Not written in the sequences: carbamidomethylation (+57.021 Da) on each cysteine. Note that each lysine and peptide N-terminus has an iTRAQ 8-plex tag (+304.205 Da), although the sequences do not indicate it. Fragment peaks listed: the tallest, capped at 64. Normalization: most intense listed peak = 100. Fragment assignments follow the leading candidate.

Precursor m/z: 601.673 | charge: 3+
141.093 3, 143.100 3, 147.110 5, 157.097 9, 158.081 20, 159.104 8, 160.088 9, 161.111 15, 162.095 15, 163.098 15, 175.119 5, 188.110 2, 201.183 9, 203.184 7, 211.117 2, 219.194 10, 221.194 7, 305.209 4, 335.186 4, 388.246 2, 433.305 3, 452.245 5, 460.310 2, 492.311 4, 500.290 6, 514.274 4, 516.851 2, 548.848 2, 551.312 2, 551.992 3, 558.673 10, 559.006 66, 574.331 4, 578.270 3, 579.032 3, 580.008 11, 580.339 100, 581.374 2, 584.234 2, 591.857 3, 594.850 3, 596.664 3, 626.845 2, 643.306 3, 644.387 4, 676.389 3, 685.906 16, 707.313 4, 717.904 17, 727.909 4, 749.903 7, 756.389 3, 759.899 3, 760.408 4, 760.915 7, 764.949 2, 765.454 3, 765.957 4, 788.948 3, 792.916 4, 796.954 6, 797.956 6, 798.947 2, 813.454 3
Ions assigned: 580.339 precursor-CH4SO^3+; 175.119 y1; 452.245 b1; 644.387 y9-CH4SO^2+; 492.311 b3^2+; 707.313 y6; 514.274 y5-CH4SO; 578.270 y5; 594.850 y8-CH4SO^2+; 676.389 y9^2+; 551.312 b2; 548.848 b4^2+; 626.845 y8^2+
Proposed peptide: M[+15.9949]VKIEGAQM[+15.9949]R (fairly high)
Elemental formula: C62[13C]14H135N21[15N]2O22S2 | Monoisotopic mass: 1802.0004 Da | Matched intensity: 28% | Cleavages seen: 6 of 9 | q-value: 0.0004 | Protein match: Uncharacterized protein (PtRabX1, B7S3S7) | Residues whose order the peaks leave open: G6-M9

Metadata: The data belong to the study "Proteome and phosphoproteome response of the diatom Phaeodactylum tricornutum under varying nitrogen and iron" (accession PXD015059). The analysed material came from Phaeodactylum tricornutum. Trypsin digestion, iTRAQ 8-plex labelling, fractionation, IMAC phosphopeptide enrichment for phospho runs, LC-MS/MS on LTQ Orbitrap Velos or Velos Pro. Sample conditions: material: cells. Enzyme: trypsin. These spectra were measured on LTQ Orbitrap Velos.